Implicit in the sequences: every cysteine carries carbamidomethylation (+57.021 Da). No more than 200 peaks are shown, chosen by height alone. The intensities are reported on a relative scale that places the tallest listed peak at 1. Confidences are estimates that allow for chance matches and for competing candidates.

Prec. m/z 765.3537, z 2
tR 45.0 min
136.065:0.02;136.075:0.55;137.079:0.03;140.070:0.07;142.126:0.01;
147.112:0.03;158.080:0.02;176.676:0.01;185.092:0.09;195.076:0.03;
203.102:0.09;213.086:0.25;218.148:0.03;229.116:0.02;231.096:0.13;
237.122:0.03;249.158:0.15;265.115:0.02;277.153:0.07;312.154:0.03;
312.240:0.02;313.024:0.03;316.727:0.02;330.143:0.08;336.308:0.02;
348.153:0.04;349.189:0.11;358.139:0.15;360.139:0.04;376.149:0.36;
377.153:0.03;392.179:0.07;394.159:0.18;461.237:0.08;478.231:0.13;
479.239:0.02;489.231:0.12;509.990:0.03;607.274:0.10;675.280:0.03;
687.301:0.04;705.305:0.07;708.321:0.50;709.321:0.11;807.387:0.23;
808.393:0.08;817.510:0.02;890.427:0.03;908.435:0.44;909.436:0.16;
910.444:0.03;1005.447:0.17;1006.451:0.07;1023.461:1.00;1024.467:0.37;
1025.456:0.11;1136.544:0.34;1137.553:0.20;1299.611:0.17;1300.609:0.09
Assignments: Y immonium at 136.075 | Y immonium M+1 at 137.079 | y1 at 147.112 | a2 at 203.102 | b2-18 at 213.086 | y2 at 218.148 | int(LD) at 229.116 | b2 at 231.096 | int(TY-28) at 237.122 | int(YL-28) at 249.158 | int(TY) at 265.115 | int(YL) at 277.153 | y3 at 349.189 | int(TEE) at 360.139 | b3-18 at 376.149 | b3-18 M+1 at 377.153 | int(YLD) at 392.179 | b3 at 394.159 | y4 at 478.231 | y4 M+1 at 479.239 | b4-18 at 489.231 | y5 at 607.274 | b6-18 at 705.305 | y6 at 708.321 | y6 M+1 at 709.321 | y7 at 807.387 | y7 M+1 at 808.393 | y8-18 at 890.427 | y8 at 908.435 | y8 M+1 at 909.436 | y8 M+2 at 910.444 | y9-18 at 1005.447 | y9-18 M+1 at 1006.451 | y9 at 1023.461 | y9 M+1 at 1024.467 | y10 at 1136.544 | y10 M+1 at 1137.553 | y11 at 1299.611 | y11 M+1 at 1300.609
Shortlist:
* ETYLDTVTEEMAK, probability 99%
Mods: none
Precursor mass error: -2.5 ppm
From protein: Uncharacterized protein KIAA0825 (KIAA0825, Q8IV33)
Position in protein: 277-289
Protein's organism: Homo sapiens
Observed mass: 1528.693 Da
Stretches of unproven order: E1-T2

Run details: In terms of species, the sample is from Homo sapiens. Digest: trypsin. These are HCD spectra.